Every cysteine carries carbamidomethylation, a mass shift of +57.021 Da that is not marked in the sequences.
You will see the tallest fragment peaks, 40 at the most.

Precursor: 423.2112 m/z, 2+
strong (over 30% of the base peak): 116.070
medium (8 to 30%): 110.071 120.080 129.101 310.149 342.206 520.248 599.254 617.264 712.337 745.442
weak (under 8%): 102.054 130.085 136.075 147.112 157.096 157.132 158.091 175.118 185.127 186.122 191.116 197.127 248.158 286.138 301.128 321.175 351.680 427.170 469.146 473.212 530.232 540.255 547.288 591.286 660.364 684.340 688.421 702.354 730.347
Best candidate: TAHYGSLP
Chance of being right: 0.98
Chemical formula: C38H56N10O12
Mass error: -0.1 ppm
Termini: one end was not made by the enzyme
Residues the ladder does not order: T1-H3
Annotated peaks: 110.071 imm(H), 116.070 y1, 136.075 imm(Y), 301.128 int(HY), 310.149 b3, 473.212 b4, 530.232 b5, 599.254 b6-H2O, 617.264 b6, 702.354 a7, 712.337 b7-H2O, 730.347 b7

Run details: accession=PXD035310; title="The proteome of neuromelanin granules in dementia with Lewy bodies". Sample: Homo sapiens. Enzyme used for proteolysis: trypsin. Instrument used: Orbitrap Fusion Lumos. Fragmentation used: HCD.